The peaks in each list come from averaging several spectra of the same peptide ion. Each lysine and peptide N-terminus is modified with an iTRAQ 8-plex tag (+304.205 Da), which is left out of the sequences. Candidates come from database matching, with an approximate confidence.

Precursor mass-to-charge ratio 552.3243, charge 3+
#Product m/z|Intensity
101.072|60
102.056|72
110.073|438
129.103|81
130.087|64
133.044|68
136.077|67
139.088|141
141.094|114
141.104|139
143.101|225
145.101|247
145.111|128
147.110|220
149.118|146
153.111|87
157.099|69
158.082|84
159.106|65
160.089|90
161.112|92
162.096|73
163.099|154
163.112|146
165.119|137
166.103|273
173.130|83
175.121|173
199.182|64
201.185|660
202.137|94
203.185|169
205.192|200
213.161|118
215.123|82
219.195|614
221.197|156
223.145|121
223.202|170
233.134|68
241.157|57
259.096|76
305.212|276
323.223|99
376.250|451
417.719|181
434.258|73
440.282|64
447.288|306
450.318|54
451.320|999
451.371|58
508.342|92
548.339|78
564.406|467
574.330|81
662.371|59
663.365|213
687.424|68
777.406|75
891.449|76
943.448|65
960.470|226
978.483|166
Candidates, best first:
1. AATDNGGSLIK, 0.99
Elemental formula: C57[13C]14H123N19[15N]2O23; Monoisotopic mass: 1653.9511 Da; Intensity explained: 31%; Source protein: ATP synthase gamma chain (atpG, P0ABA6); Position in protein: 249-259; Taxon: Escherichia coli
Ion assignments:
m/z 305.212: tag ion
m/z 376.250: b1+
m/z 447.288: b2+
m/z 451.320: y1+
m/z 548.339: b3+
m/z 564.406: y2+
m/z 663.365: b4+
m/z 777.406: b5+
m/z 891.449: b7+
m/z 960.470: b8-H2O+
m/z 978.483: b8+

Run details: In terms of species, the sample is from Escherichia coli. Fragmentation: HCD.